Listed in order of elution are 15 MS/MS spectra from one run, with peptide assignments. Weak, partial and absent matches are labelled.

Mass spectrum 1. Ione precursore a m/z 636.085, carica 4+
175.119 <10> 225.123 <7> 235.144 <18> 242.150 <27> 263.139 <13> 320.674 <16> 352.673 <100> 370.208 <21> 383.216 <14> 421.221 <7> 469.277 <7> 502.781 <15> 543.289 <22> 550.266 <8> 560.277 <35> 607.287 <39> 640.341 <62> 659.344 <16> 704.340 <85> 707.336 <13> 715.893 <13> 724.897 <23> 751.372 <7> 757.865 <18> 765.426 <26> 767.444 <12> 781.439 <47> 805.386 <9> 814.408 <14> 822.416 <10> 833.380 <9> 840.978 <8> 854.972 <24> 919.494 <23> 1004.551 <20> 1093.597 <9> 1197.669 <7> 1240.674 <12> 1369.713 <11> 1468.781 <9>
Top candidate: LQQVGDKPRPK(+100.02)TLFEPGEM(+15.99)VR (low); else LQQVGDK(+100.02)PRPKTLFEPGEM(+15.99)VR (low)
Localization is not certain.
Observed mass: 2540.311 Da
Matched peaks under the best match: 352.67 = y6++; 704.34 = y6+; 640.34 = y6-CH4SO+; 781.44 = b13++; 607.29 = y5+; 242.15 = b2+; 854.97 = b14++; 919.49 = b15++; 724.90 = b12++; 543.29 = y5-CH4SO+; 370.21 = b3+; 320.67 = y6-CH4SO++; 502.78 = b9-H2O++; 715.89 = b12-H2O++; 175.12 = y1+; 833.38 = y7+; 550.27 = y4+; 225.12 = b2-NH3+; 421.22 = y3+; 469.28 = b4+; 751.37 = y12-H2O++

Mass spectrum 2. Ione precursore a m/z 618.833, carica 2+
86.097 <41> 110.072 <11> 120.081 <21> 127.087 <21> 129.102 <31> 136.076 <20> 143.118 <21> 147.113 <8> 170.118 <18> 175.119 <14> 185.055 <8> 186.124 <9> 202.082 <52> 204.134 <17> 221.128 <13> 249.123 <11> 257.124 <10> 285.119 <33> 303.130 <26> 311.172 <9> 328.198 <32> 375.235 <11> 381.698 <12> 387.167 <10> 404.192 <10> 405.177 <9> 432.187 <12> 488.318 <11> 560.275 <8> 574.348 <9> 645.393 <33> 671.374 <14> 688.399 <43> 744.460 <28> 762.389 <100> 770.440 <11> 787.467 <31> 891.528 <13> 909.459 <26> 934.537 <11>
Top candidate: SNTFVAELK(+43.01)GK (fairly high)
Explained intensity: 50%
Observed mass: 1235.651 Da
Matched peaks: 202.08 = b2+; 688.40 = y6+; 86.10 = imm. L/I; 285.12 = b3-H2O+; 787.47 = y7+; 129.10 = y1-H2O+; 303.13 = b3+; 120.08 = imm. F; 204.13 = y2+; 671.37 = y6-NH3+; 221.13 = int(TF-CO); 432.19 = b4-H2O+; 488.32 = y4+; 770.44 = y7-NH3+; 375.24 = y3+; 249.12 = int(TF); 934.54 = y8+; 186.12 = y2-H2O+; 147.11 = y1+; 185.06 = b2-NH3+

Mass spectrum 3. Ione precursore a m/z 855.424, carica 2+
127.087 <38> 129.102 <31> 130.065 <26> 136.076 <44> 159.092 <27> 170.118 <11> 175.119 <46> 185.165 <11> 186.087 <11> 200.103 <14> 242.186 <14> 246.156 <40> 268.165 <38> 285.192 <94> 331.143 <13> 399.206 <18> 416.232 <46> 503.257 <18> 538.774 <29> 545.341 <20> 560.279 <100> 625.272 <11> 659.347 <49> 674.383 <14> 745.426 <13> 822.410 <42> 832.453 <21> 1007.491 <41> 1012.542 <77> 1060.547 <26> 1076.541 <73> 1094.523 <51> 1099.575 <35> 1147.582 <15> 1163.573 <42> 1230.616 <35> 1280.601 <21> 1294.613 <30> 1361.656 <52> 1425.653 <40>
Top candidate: LK(+43.01)MMSPM(+15.99)SAEATVVR (fairly high)
Explained intensity: 53%
Observed mass: 1708.833 Da
Matched peaks: 285.19 = b2+; 1012.54 = y10-CH4SO+; 1076.54 = y10+; 1361.66 = y13-CH4SO+; 416.23 = b3+; 175.12 = y1+; 1163.57 = y11+; 1425.65 = y13+; 268.17 = b2-NH3+; 1099.58 = y11-CH4SO+; 1230.62 = y12-CH4SO+; 1294.61 = y12+; 538.77 = y10++; 832.45 = y8+; 545.34 = y5+; 399.21 = b3-NH3+; 674.38 = y6+; 745.43 = y7+

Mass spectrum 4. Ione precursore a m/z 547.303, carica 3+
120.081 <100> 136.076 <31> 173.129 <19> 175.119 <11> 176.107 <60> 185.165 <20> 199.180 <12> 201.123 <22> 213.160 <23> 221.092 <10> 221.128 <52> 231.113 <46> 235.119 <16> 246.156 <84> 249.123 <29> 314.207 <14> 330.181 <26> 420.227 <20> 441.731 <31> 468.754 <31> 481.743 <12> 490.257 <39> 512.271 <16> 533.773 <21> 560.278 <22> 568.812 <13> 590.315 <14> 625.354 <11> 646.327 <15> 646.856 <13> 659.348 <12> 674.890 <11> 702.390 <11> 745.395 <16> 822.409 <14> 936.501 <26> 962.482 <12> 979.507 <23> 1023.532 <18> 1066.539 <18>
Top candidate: FTVLISPHVNK(+43.01)DAR (medium)
Observed mass: 1638.887 Da
Matched peaks: 120.08 = imm. F; 246.16 = y2+; 221.13 = a2+; 231.11 = b2-H2O+; 490.26 = y8++; 441.73 = y7++; 249.12 = b2+; 330.18 = b3-H2O+; 979.51 = y8+; 213.16 = int(VL); 201.12 = int(TV); 533.77 = y9++; 185.17 = int(VL-CO); 173.13 = int(TV-CO); 1066.54 = y9+; 235.12 = int(PH); 745.40 = y6+; 646.33 = y5+; 314.21 = int(TVL); 590.32 = y10++; 646.86 = y11++; 962.48 = y8-NH3+; 481.74 = y8-NH3++; 175.12 = y1+

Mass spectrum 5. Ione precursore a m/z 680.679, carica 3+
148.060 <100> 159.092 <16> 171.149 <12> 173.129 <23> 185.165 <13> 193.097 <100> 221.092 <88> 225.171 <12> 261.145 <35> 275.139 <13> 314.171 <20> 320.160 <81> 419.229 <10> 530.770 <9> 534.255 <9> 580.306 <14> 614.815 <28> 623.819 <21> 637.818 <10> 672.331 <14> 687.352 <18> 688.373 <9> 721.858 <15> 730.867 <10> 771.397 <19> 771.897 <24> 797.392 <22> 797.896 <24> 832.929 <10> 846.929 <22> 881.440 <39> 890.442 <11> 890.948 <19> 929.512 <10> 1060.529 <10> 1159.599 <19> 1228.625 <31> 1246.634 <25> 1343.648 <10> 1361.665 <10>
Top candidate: none found
Observed mass: 2039.015 Da

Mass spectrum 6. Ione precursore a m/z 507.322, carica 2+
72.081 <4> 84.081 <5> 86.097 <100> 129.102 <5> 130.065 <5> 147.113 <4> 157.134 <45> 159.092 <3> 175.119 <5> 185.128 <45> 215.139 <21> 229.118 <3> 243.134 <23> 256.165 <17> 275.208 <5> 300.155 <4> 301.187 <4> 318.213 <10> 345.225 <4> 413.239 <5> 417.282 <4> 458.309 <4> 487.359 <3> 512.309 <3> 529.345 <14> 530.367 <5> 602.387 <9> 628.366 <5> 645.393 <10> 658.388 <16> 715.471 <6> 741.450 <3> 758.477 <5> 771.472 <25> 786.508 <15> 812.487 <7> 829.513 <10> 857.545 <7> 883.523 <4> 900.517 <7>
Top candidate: LAALDLVK(+43.01)K (fairly high)
Explained intensity: 63%
Observed mass: 1012.629 Da
Matched peaks: 86.10 = imm. L/I; 185.13 = b2+; 157.13 = a2+; 256.17 = b3+; 645.39 = y5+; 829.51 = y7+; 318.21 = y2+; 812.49 = y7-NH3+; 129.10 = y1-H2O+; 758.48 = y6+; 628.37 = y5-NH3+; 413.24 = int(ALDL); 530.37 = y4+; 84.08 = imm. K-NH3; 417.28 = y3+; 147.11 = y1+; 883.52 = y8-NH3+; 301.19 = y2-NH3+; 300.16 = int(ALD); 72.08 = imm. V; 229.12 = int(LD); 741.45 = y6-NH3+

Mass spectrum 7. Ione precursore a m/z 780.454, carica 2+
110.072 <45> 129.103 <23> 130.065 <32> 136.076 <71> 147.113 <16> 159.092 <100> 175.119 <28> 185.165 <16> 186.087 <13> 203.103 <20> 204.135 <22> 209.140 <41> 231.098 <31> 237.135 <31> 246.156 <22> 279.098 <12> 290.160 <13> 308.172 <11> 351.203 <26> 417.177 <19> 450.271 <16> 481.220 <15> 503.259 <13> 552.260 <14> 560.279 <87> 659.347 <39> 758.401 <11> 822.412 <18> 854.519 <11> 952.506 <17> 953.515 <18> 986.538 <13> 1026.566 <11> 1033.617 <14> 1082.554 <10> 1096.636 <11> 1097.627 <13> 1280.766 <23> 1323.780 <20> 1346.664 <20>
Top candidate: HVAILGDLQGPK(+43.01)IR (low)
Observed mass: 1558.893 Da
Matched peaks: 110.07 = imm. H; 209.14 = a2+; 237.14 = b2+; 175.12 = y1+; 1323.78 = y12+; 290.16 = b3-H2O+; 986.54 = b10-H2O+; 308.17 = b3+; 1026.57 = y9+; 854.52 = y7+

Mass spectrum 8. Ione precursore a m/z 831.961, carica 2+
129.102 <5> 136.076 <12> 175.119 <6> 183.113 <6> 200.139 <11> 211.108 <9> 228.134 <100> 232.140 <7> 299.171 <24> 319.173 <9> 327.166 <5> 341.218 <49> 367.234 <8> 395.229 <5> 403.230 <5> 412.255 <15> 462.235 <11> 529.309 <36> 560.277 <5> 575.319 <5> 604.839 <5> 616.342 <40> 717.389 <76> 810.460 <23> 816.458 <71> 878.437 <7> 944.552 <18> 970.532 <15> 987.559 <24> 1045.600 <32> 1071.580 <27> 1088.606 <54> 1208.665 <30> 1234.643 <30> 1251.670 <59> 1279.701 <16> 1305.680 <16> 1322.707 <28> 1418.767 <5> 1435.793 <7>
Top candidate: INLAYTK(+43.01)VTSPISGR (fairly high)
Explained intensity: 82%
Observed mass: 1661.907 Da
Matched peaks: 228.13 = b2+; 717.39 = y7+; 816.46 = y8+; 1251.67 = y11+; 1088.61 = y10+; 341.22 = b3+; 616.34 = y6+; 529.31 = y5+; 1234.64 = y11-NH3+; 1322.71 = y12+; 1071.58 = y10-NH3+; 987.56 = y9+; 299.17 = int(NLA); 1305.68 = y12-NH3+; 412.26 = b4+; 970.53 = y9-NH3+; 136.08 = imm. Y; 462.24 = int(NLAY); 200.14 = a2+; 319.17 = y3+; 211.11 = b2-NH3+; 1435.79 = y13+; 232.14 = y2+; 175.12 = y1+; 1418.77 = y13-NH3+; 395.23 = b4-NH3+; 575.32 = b5+

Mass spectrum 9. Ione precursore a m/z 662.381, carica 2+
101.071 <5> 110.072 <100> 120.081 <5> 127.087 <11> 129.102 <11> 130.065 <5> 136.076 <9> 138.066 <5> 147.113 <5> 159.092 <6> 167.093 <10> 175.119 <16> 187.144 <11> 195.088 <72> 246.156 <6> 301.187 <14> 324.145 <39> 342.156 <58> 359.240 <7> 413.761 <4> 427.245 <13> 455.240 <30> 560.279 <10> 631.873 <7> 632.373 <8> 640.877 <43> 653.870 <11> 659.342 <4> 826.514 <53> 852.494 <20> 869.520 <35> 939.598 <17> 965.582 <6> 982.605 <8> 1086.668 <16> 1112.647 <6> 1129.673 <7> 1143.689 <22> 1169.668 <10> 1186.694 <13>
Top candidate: HGFLPLK(+43.01)EIAR (medium)
Observed mass: 1322.747 Da
Matched peaks: 110.07 = imm. H; 195.09 = b2+; 342.16 = b3+; 324.15 = b3-H2O+; 869.52 = y7+; 455.24 = b4+; 852.49 = y7-NH3+; 175.12 = y1+; 427.25 = a4+; 1186.69 = y10+; 653.87 = prec-NH3++; 167.09 = a2+; 1169.67 = y10-NH3+; 982.61 = y8+; 359.24 = y3+; 1129.67 = y9+; 246.16 = y2+; 965.58 = y8-NH3+; 1112.65 = y9-NH3+; 120.08 = imm. F

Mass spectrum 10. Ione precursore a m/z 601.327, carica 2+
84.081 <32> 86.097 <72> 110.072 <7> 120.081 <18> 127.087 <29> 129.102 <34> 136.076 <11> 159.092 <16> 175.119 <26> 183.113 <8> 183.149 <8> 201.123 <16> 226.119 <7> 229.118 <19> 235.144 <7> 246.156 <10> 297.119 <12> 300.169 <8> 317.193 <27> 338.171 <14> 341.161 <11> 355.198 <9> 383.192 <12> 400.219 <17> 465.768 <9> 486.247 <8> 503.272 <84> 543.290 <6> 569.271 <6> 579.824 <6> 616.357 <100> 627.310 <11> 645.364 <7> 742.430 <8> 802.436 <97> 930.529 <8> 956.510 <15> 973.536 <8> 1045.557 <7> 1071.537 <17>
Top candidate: (+43.01)-LDKWLWAAR (low); else LDK(+43.01)WLWAAR (very low)
Localization is not certain.
Observed mass: 1200.639 Da
Matched peaks under the best match: 616.36 = y5+; 802.44 = y6+; 503.27 = y4+; 86.10 = imm. L/I; 129.10 = a1+; 84.08 = imm. K-NH3; 317.19 = y3+; 175.12 = y1+; 400.22 = b3+; 159.09 = imm. W; 383.19 = b3-NH3+; 246.16 = y2+; 465.77 = y7++; 300.17 = y3-NH3+; 486.25 = y4-NH3+; 930.53 = y7+; 1045.56 = y8+; 543.29 = int(DKWL); 569.27 = b4-NH3+

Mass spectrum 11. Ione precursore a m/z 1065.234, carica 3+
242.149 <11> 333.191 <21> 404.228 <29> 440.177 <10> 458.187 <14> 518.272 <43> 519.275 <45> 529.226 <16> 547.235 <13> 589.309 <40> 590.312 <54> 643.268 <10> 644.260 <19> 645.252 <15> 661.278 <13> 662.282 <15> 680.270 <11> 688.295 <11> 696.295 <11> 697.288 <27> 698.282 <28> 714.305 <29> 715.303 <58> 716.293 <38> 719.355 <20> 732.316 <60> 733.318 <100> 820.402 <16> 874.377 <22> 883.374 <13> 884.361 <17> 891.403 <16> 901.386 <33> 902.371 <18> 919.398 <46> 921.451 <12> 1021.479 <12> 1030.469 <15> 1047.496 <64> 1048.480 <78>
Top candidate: unidentified
Observed mass: 3192.680 Da

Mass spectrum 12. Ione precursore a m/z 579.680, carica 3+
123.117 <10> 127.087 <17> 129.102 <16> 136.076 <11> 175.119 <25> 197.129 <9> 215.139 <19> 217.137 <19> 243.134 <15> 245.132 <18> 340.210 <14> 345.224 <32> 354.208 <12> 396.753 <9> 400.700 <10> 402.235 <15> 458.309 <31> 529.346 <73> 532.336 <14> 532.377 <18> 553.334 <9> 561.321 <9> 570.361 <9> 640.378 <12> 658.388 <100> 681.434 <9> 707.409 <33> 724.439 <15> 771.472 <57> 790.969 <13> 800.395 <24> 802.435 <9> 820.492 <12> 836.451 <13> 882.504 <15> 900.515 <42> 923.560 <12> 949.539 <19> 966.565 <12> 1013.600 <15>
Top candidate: LPKDVK(+43.01)IEIEAIAVR (low); else LPKDVK(+43.01)LEIEAIAVR (very low)
Mass alone cannot separate the I and L versions.
Observed mass: 1736.018 Da
Matched peaks under the best match: 658.39 = y6+; 529.35 = y5+; 771.47 = y7+; 900.52 = y8+; 707.41 = b6-NH3+; 345.22 = y3+; 458.31 = y4+; 175.12 = y1+; 949.54 = b8-NH3+; 215.14 = int(IE-CO); 1013.60 = y9+; 724.44 = b6+; 243.13 = int(IE); 882.50 = y8-H2O+; 820.49 = b7-NH3+; 966.57 = b8+; 354.21 = b6-NH3++; 553.33 = b5+

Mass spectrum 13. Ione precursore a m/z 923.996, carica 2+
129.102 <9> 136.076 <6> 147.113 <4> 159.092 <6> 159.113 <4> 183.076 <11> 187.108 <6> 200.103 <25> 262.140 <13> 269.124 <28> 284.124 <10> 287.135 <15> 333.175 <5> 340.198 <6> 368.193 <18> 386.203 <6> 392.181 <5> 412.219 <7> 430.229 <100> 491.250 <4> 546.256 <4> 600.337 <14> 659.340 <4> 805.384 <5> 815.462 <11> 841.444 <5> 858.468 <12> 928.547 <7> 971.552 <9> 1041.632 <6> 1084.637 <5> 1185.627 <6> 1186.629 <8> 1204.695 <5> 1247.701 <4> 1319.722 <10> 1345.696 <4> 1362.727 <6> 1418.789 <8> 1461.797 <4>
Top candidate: AQSVVDYLISK(+43.01)GIPADK (fairly high)
Explained intensity: 80%
Observed mass: 1845.977 Da
Matched peaks: 430.23 = y4+; 269.12 = b3-H2O+; 200.10 = b2+; 368.19 = b4-H2O+; 287.14 = b3+; 600.34 = y6+; 262.14 = y2+; 858.47 = y8+; 183.08 = b2-NH3+; 284.12 = int(PAD); 971.55 = y9+; 129.10 = y1-H2O+; 412.22 = y4-H2O+; 187.11 = int(SV); 136.08 = imm. Y; 1362.73 = y12+; 386.20 = b4+; 841.44 = y8-NH3+; 392.18 = int(DYL); 333.18 = y3+; 1084.64 = y10+; 147.11 = y1+; 1461.80 = y13+; 1345.70 = y12-NH3+; 159.11 = int(SV-CO); 1247.70 = y11+; 491.25 = int(VDYL)

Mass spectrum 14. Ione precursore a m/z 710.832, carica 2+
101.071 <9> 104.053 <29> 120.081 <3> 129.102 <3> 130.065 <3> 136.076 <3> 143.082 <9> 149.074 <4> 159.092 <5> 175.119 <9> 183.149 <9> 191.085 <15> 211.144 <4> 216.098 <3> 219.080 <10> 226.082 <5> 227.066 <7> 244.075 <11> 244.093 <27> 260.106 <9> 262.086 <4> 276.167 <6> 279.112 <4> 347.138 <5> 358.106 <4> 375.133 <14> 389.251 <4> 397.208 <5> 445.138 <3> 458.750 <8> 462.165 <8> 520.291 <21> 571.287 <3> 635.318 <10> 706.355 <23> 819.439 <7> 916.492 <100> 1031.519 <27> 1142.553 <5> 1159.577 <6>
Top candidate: (+43.01)-SMQDPIADMLTR (fairly high)
Explained intensity: 80%
Observed mass: 1419.649 Da
Matched peaks: 916.49 = y8+; 104.05 = imm. M; 1031.52 = y9+; 244.09 = int(QD); 706.36 = y6+; 520.29 = y4+; 375.13 = int(MQD); 244.08 = b2-H2O+; 635.32 = y5+; 260.11 = int(MQ); 183.15 = int(PI-CO); 175.12 = y1+; 101.07 = imm. Q; 458.75 = y8++; 819.44 = y7+; 276.17 = y2+; 1159.58 = y10+; 1142.55 = y10-NH3+; 397.21 = int(DPIA); 389.25 = y3+; 211.14 = int(PI); 262.09 = b2+; 571.29 = y10-H2O++; 216.10 = int(QD-CO)

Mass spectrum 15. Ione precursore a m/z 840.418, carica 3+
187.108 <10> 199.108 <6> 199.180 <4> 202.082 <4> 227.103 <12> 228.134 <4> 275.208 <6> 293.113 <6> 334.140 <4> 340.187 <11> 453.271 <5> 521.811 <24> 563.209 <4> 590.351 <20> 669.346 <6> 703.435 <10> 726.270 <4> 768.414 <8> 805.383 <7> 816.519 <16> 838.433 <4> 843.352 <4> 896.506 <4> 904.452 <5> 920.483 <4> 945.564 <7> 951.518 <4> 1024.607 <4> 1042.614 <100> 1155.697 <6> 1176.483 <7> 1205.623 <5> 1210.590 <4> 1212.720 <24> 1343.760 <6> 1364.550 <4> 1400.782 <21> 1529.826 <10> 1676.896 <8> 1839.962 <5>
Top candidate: no peptide assigned
Observed mass: 2518.232 Da

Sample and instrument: The proteins were cleaved with trypsin. Peptides were fragmented with HCD and the spectra were recorded on Q Exactive HF.